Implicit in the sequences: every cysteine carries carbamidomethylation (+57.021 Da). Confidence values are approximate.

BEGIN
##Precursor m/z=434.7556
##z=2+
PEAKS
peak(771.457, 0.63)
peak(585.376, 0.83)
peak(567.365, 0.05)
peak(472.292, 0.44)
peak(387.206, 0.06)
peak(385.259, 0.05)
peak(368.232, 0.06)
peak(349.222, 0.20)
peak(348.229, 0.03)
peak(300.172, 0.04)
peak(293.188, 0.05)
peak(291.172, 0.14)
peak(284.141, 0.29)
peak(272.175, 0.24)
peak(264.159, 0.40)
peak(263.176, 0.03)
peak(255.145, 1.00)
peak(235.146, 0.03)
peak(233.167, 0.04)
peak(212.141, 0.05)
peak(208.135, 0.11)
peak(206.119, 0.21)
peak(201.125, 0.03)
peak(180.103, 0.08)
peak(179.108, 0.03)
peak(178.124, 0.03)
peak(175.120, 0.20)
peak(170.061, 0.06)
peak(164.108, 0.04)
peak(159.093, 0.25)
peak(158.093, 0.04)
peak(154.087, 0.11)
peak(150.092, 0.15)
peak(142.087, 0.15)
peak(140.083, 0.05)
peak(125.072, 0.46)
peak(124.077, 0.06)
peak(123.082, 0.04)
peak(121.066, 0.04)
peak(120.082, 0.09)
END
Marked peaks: 175.12 -> y1 | 272.18 -> y2 | 385.26 -> y3 | 472.29 -> y4 | 585.38 -> y5 | 771.46 -> y6 | 284.14 -> b2 | 158.09 -> y1-NH3 | 255.15 -> y2-NH3 | 368.23 -> y3-NH3 | 567.37 -> y5-H2O | 201.13 -> internal IS | 300.17 -> internal WI | 387.21 -> internal WIS | 159.09 -> Imm-W
Ranking:
1. PWISLPR (confident)
Mods: none
Intensity explained: 61%
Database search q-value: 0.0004

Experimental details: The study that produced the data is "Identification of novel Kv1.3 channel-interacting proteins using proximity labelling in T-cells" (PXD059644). organism=Homo sapiens. Experimental condition: strain: Jurkat clone E6-1; material: cells; medium: RPMI-1640 with 10% FBS. The enzyme used for digestion was trypsin. The spectra were recorded on Q Exactive. The peak lists were processed by MaxQuant, which moves fragments of known charge to their 1+ m/z.